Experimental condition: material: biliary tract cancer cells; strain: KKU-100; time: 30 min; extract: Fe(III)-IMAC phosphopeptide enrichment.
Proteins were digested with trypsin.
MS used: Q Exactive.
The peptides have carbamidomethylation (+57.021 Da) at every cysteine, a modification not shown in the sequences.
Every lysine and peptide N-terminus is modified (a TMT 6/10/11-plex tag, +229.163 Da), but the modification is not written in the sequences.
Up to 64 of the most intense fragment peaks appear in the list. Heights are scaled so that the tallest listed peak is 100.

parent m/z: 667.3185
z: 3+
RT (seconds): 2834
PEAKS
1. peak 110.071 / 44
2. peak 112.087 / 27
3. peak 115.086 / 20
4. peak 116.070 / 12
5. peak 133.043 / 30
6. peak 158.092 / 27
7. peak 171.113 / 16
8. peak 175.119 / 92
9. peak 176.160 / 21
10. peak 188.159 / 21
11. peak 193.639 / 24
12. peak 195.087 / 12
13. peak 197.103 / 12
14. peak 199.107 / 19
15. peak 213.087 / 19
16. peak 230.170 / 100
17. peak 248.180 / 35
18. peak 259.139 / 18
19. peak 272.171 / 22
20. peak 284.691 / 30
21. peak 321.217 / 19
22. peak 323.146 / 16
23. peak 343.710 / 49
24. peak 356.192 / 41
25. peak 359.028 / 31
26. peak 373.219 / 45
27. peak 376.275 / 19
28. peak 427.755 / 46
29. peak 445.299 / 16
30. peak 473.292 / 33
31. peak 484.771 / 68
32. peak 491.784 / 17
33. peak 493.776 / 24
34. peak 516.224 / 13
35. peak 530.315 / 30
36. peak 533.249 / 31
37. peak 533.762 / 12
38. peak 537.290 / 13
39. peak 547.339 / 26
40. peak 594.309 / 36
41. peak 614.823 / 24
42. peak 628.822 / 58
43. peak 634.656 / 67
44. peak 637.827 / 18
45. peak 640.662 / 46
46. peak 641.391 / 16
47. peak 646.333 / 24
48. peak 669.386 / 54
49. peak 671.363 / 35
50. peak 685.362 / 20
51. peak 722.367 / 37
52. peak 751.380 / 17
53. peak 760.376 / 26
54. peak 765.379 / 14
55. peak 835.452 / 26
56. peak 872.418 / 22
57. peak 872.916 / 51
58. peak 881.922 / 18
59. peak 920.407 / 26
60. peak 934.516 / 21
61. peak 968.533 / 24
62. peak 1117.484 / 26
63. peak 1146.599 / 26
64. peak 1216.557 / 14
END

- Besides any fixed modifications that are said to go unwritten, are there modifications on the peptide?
  Yes. Modification entry: phosphorylation on S7.

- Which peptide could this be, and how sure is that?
  GSVGRVS[Phospho]QCNLCPTR
Certainty: confident

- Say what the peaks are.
  y1 (175.12); y3 (373.22); y4 (533.25); y5 (646.33); y6 (760.38); y7 (920.41); b3 (473.29); b4 (530.32); b5^2 (343.71); y1-NH3 (158.09); y2-NH3 (259.14); y3-NH3 (356.19); y4-NH3 (516.22); y9-H3PO4 (1117.48); y10-H3PO4 (1216.56); b5-NH3 (669.39); b7-H3PO4^2 (427.76); b8-H3PO4^2 (491.78); b10-H3PO4^2 (628.82); b11-H3PO4^2 (685.36); b12-H3PO4^2 (765.38); a3 (445.30); precursor-H3PO4^3 (634.66); internal-PT-CO (171.11); internal-PT (199.11); Imm-R-NH3 (112.09); Imm-C(cam) (133.04); intact tag (230.17)